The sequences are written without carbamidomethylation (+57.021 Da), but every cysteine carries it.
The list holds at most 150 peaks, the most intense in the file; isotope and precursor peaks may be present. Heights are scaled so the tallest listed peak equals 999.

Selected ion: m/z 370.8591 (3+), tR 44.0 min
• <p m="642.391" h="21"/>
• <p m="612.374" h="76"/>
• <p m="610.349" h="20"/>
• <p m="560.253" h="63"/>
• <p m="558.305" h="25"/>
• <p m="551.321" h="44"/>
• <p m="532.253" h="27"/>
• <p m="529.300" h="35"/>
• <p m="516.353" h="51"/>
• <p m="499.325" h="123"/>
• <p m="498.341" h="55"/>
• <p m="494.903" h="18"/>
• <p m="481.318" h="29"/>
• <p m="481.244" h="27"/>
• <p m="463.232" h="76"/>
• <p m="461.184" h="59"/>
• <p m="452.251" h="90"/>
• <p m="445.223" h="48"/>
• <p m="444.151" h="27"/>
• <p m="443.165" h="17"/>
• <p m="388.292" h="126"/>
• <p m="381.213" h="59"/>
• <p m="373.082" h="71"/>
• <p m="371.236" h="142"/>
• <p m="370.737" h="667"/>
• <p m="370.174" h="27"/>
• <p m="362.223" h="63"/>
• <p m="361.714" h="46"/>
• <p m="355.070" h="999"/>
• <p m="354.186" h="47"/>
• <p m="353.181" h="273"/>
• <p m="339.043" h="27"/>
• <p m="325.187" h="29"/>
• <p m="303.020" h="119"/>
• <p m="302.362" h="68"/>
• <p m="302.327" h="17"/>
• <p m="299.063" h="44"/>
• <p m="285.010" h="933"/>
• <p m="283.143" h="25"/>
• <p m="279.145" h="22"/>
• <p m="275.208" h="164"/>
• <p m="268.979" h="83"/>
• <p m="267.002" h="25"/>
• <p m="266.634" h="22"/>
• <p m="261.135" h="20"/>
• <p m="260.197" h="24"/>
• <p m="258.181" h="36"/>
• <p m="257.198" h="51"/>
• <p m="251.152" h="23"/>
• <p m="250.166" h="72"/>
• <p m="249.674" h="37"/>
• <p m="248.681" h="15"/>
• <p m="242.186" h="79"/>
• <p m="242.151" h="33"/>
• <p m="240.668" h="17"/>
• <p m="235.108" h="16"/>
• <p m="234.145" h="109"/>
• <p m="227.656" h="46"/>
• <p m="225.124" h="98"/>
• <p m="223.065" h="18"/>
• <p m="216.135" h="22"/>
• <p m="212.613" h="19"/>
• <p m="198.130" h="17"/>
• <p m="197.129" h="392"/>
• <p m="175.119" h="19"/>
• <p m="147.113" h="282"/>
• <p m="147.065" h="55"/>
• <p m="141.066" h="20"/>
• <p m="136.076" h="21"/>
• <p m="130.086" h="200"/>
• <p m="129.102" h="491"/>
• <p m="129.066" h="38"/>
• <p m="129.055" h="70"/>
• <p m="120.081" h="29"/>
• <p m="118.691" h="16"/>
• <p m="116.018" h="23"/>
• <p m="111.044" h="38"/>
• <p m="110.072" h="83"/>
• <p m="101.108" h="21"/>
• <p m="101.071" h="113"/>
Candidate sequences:
1) KGDCVVAFSK - 99%
Formula: C48H79N13O15S | Error: +1.4 ppm | Share of listed intensity explained: 21% | Bonds covered: 7 of 9 | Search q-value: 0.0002 | Protein match: ATP-dependent RNA helicase SUV3, mitochondrial (SUV3, P32580) | Residues: 400-409 | Organism: Saccharomyces cerevisiae | Precursor neutral mass: 1109.555 Da
Ion assignments:
| m/z | ion |
|---|---|
| 101.11 | a_1 |
| 120.08 | imm. F |
| 129.10 | y_1-H2O |
| 130.09 | y_1-NH3 |
| 147.11 | y_1 |
| 216.14 | y_2-H2O |
| 234.15 | y_2 |
| 283.14 | b_3-H2O |
| 381.21 | y_3 |
| 443.17 | b_4-H2O |
| 444.15 | b_4-NH3 |
| 452.25 | y_4 |
| 461.18 | b_4 |
| 463.23 | y_8 2+ |
| 532.25 | a_5 |
| 551.32 | y_5 |
| 560.25 | b_5 |

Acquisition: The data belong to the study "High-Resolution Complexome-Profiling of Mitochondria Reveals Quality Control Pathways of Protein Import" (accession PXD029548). The sample material stems from Saccharomyces cerevisiae. Conditions of this sample: material: isolated mitochondria; extract: digitonin-solubilised protein complexes, blue native gel slice; fraction: gel slice 113. Proteolysis: trypsin. The instrument in this experiment was Orbitrap Exploris 480.